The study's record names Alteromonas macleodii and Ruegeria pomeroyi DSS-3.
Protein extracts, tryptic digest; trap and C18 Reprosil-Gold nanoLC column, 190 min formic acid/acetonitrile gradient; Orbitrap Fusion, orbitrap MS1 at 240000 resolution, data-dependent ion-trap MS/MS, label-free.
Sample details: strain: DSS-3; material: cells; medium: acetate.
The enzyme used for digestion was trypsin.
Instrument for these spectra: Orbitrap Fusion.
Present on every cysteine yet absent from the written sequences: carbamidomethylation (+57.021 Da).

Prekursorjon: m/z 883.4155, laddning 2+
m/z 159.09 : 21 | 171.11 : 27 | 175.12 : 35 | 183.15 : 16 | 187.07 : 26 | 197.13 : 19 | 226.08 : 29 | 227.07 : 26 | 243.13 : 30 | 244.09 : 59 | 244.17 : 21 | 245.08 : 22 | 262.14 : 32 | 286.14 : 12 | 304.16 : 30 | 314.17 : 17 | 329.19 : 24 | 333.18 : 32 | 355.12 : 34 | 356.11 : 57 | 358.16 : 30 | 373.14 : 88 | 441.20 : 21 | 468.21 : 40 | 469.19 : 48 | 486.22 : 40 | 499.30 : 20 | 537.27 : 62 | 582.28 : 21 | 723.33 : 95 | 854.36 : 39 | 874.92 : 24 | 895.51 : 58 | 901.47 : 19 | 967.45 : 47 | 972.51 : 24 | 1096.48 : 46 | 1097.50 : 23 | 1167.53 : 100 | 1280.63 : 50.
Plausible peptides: {"QDELLAELMGEGFADK": "confident"}
Mods: none
Theoretical neutral mass: 1764.8240 Da
Precursor mass error: -4.3 ppm
Intensity explained: 72%
Precursor neutral mass: 1764.816 Da
Peak identities: 1167.53 y11; 723.33 y7; 373.14 b3; 537.27 y5; 244.09 b2; 356.11 b3-NH3; 1280.63 y12; 469.19 b4-NH3; 967.45 y9; 1096.48 y10; 486.22 b4; 468.21 b4-H2O; 854.36 y8; 355.12 b3-H2O; 262.14 y2; 333.18 y3; 358.16 internal DEL; 243.13 internal EL; 226.08 b2-H2O; 187.07 internal GE; 227.07 b2-NH3; 245.08 internal DE; 582.28 b5-NH3